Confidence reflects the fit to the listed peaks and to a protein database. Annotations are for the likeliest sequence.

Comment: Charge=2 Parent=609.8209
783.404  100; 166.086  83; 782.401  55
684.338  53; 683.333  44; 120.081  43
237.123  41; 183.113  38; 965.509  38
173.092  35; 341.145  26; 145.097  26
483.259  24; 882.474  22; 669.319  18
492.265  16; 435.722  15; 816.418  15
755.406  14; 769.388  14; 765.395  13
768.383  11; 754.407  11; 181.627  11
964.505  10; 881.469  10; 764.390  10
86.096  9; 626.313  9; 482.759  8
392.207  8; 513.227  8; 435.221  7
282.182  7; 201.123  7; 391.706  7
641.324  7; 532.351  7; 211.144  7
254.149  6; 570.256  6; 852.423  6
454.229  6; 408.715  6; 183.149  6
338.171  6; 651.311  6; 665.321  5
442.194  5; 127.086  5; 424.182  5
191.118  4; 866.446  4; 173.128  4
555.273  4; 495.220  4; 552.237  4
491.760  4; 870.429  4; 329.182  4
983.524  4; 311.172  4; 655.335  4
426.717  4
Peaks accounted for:
166.086	y(1) +F
237.123	y(2) +A
338.171	y(3) +T
211.144	b(2) +LP
282.182	b(3) +A
454.229	b(5) +GD
555.273	b(6) +T
626.313	b(7) +A
683.333	b(8) +G
782.401	b(9) +V
881.469	b(10) +V
665.321	b(8)-H2O
764.390	b(9)-H2O
964.505	b(11)-H2O
183.149	a(2)
655.335	a(8)
754.407	a(9)
329.182	internal-TAGV
341.145	internal-PAGD
442.194	internal-PAGDT
513.227	internal-PAGDTA
86.096	imm(L/I)
120.081	imm(F)
Assignment: LPAGDTAGVVTAF
Estimated probability: 99%
Lower-ranked matches: none
Mods: none | Formula: C55H87N13O18 | Calculated mass: 1217.6292 Da | Precursor error: -1.6 ppm | Explained intensity: 41% | Cleavages seen: 10 of 12 | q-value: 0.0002 | Protein: Xyloglucan endotransglucosylase/hydrolase protein 4 (XTH4, Q39099) | Location: 86-98 | Precursor neutral mass: 1217.627 Da | Residues whose order the peaks leave open: L1-P2, G4-D5

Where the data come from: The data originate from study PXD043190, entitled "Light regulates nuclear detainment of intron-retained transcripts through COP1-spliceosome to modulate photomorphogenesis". Taxon: Arabidopsis thaliana. Sample conditions: genotype: DCS2 overexpression (YFP tag); treatment: immunoprecipitation bait DCS2 (YFP tag). The digest was prepared with trypsin. Recorded with HCD fragmentation (instrument: Orbitrap Fusion).